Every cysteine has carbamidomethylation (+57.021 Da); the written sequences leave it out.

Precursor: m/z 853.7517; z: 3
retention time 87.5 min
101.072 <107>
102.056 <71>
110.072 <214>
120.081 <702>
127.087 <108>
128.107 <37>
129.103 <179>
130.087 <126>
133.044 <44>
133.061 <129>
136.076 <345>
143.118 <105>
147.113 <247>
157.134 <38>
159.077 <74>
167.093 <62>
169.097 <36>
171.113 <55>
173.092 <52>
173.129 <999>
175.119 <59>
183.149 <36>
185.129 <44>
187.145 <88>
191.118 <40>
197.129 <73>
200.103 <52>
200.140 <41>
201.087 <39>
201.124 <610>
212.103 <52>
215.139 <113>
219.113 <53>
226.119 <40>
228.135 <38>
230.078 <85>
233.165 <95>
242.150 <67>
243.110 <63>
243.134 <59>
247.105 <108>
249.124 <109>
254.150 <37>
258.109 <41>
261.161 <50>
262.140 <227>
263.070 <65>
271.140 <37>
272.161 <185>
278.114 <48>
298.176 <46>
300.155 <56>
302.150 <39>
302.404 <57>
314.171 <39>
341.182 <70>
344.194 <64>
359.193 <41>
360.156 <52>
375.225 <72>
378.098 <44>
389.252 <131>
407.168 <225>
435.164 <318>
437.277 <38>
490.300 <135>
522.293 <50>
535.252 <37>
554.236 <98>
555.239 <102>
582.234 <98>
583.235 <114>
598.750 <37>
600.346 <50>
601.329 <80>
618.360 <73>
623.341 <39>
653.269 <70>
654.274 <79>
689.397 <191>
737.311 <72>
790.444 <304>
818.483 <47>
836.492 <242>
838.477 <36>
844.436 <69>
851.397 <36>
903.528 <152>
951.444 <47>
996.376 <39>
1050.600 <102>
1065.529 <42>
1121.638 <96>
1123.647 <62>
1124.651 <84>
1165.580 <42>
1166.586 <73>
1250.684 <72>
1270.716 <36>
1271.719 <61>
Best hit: SIASADM[Oxidation]DFNQLEAFLTAQTK[GG]K
Est. probability: 99%
Close rivals: none close
Modified residues: oxidation on M7 and a diglycine remnant of ubiquitin on K21
Precursor mass error: +0.4 ppm
Share of listed intensity explained: 56%
Cleavages seen: 13 of 21
From protein: COMM domain-containing protein 1 (COMMD1, Q8N668)
Position in protein: 61-82
Species: Homo sapiens
Observed mass: 2558.233 Da
Residues the ladder does not order: S1-I2, A5-L12
Fragment matches: imm Q (101.07); imm E (102.06); imm F (120.08); y1-H2O (129.10); y1-NH3 (130.09); y1 (147.11); int. IA-CO (157.13); int. AS (159.08); int. TA (173.09); a2 (173.13); int. IA (185.13); int. LT-CO (187.15); int. AF-CO (191.12); int. LT-H2O (197.13); int. AQ (200.10); int. EA (201.09); b2 (201.12); int. LT (215.14); int. AF (219.11); int. FL-CO (233.17); int. QL (242.15); int. NQ (243.11); int. LE (243.13); b3-H2O (254.15); int. FL (261.16); int. DM[Oxidation] (263.07); b3 (272.16); int. LEA (314.17); b4-H2O (341.18); int. TK[GG] (344.19); b4 (359.19); int. DM[Oxidation]D (378.10); y2 (389.25); y3 (490.30); y4-H2O (600.35); y4-NH3 (601.33); y4 (618.36); y5 (689.40); y6 (790.44); y7 (903.53); y8 (1050.60); y9 (1121.64); y10 (1250.68)

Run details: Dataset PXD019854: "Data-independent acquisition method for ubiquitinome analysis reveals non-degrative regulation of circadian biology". The material is from Homo sapiens. Recorded for this sample: strain: U2OS; material: cells; treatment: MG132 (proteasome inhibitor); dose: 10 µM; time: 4 h; medium: DMEM with 10% fetal bovine serum; extract: diGly (K-ε-GG) antibody enrichment; fraction: pool P1. The peptides come from proteins digested with trypsin. For these measurements the instrument was Q Exactive and fragmentation was done by HCD.